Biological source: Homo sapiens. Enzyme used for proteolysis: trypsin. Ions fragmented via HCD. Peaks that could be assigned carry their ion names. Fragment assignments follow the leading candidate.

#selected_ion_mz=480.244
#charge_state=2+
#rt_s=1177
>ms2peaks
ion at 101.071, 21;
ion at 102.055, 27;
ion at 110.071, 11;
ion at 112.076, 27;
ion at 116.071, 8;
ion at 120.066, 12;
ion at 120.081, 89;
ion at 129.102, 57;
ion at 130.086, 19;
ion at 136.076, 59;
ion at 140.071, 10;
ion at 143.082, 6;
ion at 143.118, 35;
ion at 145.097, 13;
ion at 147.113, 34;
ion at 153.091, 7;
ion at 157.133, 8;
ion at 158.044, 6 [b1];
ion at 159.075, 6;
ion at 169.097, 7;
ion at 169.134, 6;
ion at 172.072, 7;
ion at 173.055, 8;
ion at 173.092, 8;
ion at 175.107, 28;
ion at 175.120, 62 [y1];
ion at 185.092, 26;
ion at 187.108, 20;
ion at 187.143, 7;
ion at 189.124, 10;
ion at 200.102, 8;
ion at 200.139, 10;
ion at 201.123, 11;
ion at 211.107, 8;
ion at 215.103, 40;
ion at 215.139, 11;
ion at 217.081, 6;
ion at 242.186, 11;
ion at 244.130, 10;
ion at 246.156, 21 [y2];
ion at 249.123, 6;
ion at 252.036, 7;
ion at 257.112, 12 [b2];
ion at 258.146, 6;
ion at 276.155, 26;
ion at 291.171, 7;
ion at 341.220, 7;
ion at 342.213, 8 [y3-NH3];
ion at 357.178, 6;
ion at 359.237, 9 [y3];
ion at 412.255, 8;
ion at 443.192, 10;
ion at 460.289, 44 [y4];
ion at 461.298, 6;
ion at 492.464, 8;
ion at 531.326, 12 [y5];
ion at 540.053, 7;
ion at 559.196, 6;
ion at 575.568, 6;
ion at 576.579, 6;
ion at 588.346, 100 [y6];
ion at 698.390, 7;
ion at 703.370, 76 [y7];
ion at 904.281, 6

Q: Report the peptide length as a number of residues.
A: 9 amino acid residues.

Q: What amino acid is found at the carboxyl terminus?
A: Arginine, symbol R.

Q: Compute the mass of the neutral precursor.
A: Subtract 1.00728 from the m/z and multiply the result by 2: 958.473 Da.

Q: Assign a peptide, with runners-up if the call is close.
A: (ac)-DVDGATLAR
Confidence: 99%
Close rivals: none close

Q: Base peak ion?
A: The identity of the m/z 588.346 peak is y6: the last 6 residues (GATLAR), charge 1+.

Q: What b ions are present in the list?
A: b1 and b2.

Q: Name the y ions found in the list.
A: y1, y2, y3, y4, y5, y6 and y7.

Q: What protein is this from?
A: Alpha-internexin (INA, Q16352), residues 202 to 210.